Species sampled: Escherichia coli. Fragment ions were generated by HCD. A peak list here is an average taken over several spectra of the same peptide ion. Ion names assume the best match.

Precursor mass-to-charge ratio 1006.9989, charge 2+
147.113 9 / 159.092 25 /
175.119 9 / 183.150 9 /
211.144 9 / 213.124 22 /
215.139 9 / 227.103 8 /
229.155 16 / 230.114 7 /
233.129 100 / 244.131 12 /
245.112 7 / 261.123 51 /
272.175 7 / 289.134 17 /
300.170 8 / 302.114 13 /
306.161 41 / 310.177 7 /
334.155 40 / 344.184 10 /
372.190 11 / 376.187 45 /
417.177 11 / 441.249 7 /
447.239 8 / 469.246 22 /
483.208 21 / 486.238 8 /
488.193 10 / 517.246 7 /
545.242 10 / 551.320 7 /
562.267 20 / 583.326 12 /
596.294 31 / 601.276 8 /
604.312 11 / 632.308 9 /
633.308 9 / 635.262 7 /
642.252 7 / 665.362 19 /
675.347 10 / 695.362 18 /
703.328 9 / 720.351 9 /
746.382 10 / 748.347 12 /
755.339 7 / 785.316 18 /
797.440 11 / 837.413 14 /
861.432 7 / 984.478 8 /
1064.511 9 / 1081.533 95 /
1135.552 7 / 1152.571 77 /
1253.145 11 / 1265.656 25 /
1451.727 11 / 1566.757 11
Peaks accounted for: y1 147.113; y2 310.177; y5 551.320; y6 665.362; y8 837.413; y9 984.478; y10 1081.533; y11 1152.571; y12 1265.656; y13 1451.727; y14 1566.757; b2 334.155; b3 447.239; b4 562.267; b5 748.347; b6 861.432; y10-NH3 1064.511; y11-NH3 1135.552; a2 306.161; a5 720.351; int. WI-CO 272.175; int. WI 300.170; int. DW 302.114; int. FID 376.187; int. PFGD 417.177; int. DWIA 486.238; imm(W) 159.092
Plausible peptides:
1. WFIDWIAPFGDNGALYK (confidence 99%)
Modified residues: none
Molecular formula: C100H133N21O24
Share of listed intensity explained: 50%
Backbone bonds with an ion: 12 of 16
Residues the ladder does not order: W1-F2, G10-D11, G13-L15